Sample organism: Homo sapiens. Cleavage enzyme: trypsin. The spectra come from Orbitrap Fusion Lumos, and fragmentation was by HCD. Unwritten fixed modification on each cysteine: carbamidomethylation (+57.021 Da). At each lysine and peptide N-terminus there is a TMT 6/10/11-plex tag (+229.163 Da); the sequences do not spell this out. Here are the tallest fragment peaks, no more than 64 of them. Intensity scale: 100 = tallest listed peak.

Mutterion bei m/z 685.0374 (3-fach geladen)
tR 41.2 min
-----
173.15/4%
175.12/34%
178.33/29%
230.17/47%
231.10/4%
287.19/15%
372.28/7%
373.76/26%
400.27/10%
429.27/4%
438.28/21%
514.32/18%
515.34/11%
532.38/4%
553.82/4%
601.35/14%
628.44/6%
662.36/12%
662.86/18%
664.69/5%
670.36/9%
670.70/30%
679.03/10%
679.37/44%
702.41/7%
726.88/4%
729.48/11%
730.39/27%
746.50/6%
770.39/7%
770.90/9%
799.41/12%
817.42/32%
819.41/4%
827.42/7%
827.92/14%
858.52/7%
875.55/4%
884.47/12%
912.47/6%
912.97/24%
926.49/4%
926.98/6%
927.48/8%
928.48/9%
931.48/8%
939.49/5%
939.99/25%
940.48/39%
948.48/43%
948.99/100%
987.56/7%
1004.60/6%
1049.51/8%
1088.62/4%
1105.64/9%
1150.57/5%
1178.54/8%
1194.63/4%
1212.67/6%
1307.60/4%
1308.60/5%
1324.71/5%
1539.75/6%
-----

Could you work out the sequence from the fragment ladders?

The precursor at m/z 685.0374, charge 3+, has a neutral mass of 2052.090 Da.

y ladder from the C-terminus, baseline water + proton = 19.018:
y1 175.12: +156.10 = R
y2 532.38: +357.26 = K(+229.16)
y4 746.50: +214.12 = possibly L/I + T (order not shown)
y5 875.55: +129.05 = E
y6 1004.60: +129.05 = E
y7 1105.64: +101.04 = T
The gap from the last y ion to the whole peptide (MH+) is 947.46, which corresponds to a stretch of undetermined residues

The b ions, taken from the N-terminus, build up from a proton (1.007):
b1 287.19: +286.18 = G with the terminal +229.16
b2 400.27: +113.08 = L/I
b3 514.32: +114.05 = N
b4 601.35: +87.03 = S
b5 730.39: +129.04 = E
b6 817.42: +87.03 = S
b8 1049.51: +232.09 = possibly M + T (order not shown)
b9 1178.54: +129.03 = E
b10 1307.60: +129.06 = E

b 817.42 plus y 1105.64 differs from the neutral mass plus two protons by 131.04 = M

These steps get as far as GLNSESMTEE[gap 214.12]KR, leaving the gaps open. Read L as L or I.

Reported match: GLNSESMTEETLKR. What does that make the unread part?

214.12: TL, 214.132 by calculation
Calculated mass 2052.093 Da; observed 2052.090 Da.

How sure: 0.99
Assignments: y1 175.12, intact tag 230.17, int(TE) 231.10, b1 287.19, a2 372.28, y4^2+ 373.76, b2 400.27, y5-H2O^2+ 429.27, y5^2+ 438.28, b3 514.32, y2 532.38, b4 601.35, y3-NH3 628.44, y9^2+ 662.36, y9^2+ iso1 662.86, prec-H2O^3+ 679.03, prec-NH3^3+ 679.37, y10^2+ 726.88, y4-NH3 729.48, b5 730.39, y4 746.50, y11^2+ 770.39, y11^2+ iso1 770.90, b6-H2O 799.41, b6 817.42, y12^2+ 827.42, y5-NH3 858.52, y5 875.55, b13-NH3^2+ 931.48, b13^2+ 939.99, b13^2+ iso1 940.48, y6-NH3 987.56, y6 1004.60, b8 1049.51, y7-NH3 1088.62, y7 1105.64, b9 1178.54, b10 1307.60, b10 iso1 1308.60